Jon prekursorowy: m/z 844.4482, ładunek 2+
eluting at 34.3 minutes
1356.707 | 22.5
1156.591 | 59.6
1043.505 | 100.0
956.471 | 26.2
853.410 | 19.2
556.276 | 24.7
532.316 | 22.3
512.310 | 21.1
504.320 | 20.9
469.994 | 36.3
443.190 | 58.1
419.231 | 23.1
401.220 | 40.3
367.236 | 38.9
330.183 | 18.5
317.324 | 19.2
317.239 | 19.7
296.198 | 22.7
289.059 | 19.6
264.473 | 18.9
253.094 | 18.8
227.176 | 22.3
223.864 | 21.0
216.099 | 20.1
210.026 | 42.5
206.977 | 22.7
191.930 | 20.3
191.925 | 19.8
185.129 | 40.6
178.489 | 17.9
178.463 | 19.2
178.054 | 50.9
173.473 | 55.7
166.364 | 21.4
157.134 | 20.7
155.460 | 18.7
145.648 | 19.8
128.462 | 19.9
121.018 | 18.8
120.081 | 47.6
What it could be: {"LAFSLISADTLLHDTA": 0.99}
Mods: none; Elemental formula: C76H122N18O25; Calculated monoisotopic mass: 1686.8829 Da; Precursor error: -0.6 ppm; Intensity explained: 47%; Backbone bonds with an ion: 8 of 15; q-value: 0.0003; Specificity: one end was not made by the enzyme; Order taken from the database: L1-A2, A8-L11, H13-A16
Fragment matches: 120.081 = imm. F, 157.134 = a2, 185.129 = b2, 227.176 = internal LI, 253.094 = internal HD, 401.220 = b4-H2O, 419.231 = b4, 443.190 = y4, 504.320 = a5, 532.316 = b5, 556.276 = y5, 956.471 = y9, 1043.505 = y10, 1156.591 = y11, 1356.707 = y13

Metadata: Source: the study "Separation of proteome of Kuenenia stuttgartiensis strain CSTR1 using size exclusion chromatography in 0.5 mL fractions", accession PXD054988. Source species: Candidatus Kuenenia stuttgartensis. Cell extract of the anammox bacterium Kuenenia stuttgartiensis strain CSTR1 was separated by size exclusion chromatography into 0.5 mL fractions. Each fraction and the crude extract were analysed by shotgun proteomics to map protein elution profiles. Digestion: trypsin. For these measurements the instrument was Orbitrap Fusion and fragmentation was done by HCD.